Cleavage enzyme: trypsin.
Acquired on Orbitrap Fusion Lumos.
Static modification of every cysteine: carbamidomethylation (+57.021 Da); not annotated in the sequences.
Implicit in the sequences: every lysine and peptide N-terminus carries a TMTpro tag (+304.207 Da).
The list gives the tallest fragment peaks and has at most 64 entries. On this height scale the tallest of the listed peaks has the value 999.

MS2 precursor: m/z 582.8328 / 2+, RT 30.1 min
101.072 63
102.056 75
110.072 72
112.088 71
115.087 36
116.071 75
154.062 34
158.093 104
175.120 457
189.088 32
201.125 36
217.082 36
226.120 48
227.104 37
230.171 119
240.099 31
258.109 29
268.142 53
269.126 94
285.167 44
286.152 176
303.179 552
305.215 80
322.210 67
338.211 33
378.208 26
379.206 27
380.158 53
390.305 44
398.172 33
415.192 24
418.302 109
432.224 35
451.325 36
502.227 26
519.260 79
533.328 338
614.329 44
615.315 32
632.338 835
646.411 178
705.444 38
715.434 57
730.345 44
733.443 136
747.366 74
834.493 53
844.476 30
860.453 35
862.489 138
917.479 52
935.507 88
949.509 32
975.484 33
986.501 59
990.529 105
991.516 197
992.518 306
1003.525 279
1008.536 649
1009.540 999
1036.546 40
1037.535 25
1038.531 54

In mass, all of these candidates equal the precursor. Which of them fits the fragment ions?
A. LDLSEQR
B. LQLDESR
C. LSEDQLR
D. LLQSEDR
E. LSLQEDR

A

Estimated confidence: secure
Ion assignments: y5 632.338, y2 303.179, y1 175.120, b2 533.328, b3 646.411, y2-NH3 286.152, b5 862.489, b4 733.443, b1 418.302, y1-NH3 158.093, cleaved tag 305.215, y4 519.260, imm(E) 102.056, y6 747.366, imm(R-NH3) 112.088, imm(Q) 101.072, b4-H2O 715.434, a5 834.493, y6-NH3 730.345, y5-H2O 614.329, y2-H2O 285.167, a1 390.305, int(LS) 201.125, int(SE) 217.082, y3 432.224, int(SE-CO) 189.088, y5-NH3 615.315, int(EQ-H2O) 240.099, b5-H2O 844.476, int(EQ) 258.109, y4-NH3 502.227, y3-NH3 415.192